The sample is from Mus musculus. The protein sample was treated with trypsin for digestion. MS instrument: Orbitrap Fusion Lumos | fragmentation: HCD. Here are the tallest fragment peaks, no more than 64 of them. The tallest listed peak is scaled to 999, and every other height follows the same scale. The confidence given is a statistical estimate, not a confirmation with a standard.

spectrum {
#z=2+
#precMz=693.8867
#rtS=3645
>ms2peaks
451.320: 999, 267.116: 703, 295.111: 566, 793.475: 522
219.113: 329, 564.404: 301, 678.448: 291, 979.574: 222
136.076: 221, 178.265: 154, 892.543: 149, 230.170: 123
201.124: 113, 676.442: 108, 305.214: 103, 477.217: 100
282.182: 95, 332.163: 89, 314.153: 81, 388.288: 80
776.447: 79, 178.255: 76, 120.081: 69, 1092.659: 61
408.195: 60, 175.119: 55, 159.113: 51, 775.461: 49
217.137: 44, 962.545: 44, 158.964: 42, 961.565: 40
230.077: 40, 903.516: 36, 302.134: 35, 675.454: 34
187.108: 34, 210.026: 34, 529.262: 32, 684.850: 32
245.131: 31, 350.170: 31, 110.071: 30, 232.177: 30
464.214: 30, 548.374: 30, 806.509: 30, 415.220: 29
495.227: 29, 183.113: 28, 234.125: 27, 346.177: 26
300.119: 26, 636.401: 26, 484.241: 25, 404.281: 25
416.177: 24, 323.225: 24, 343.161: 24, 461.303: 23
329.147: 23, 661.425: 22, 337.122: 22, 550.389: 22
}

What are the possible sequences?
YMLSVDNLK[TMTpro] - 0.99

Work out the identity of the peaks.
136.08 Y immonium
159.11 int. SV-CO
183.11 int. LS-H2O
187.11 int. SV
201.12 int. LS
217.14 int. ML-CO
230.08 int. DN
245.13 int. ML
267.12 a2
295.11 b2
302.13 int. SVD
305.21 tag ion
314.15 int. MLS-H2O
329.15 int. VDN
332.16 int. MLS
343.16 int. DNL
408.20 b3
415.22 int. LSVD
416.18 int. SVDN
451.32 y1
477.22 b4-H2O
495.23 b4
564.40 y2
661.43 y3-NH3
678.45 y3
775.46 y4-H2O
776.45 y4-NH3
793.48 y4
892.54 y5
961.57 y6-H2O
962.55 y6-NH3
979.57 y6
1092.66 y7

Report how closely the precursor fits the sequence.
Since the calculated m/z is 693.8847, the error works out to +2.8 ppm.

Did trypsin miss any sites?
Zero missed sites.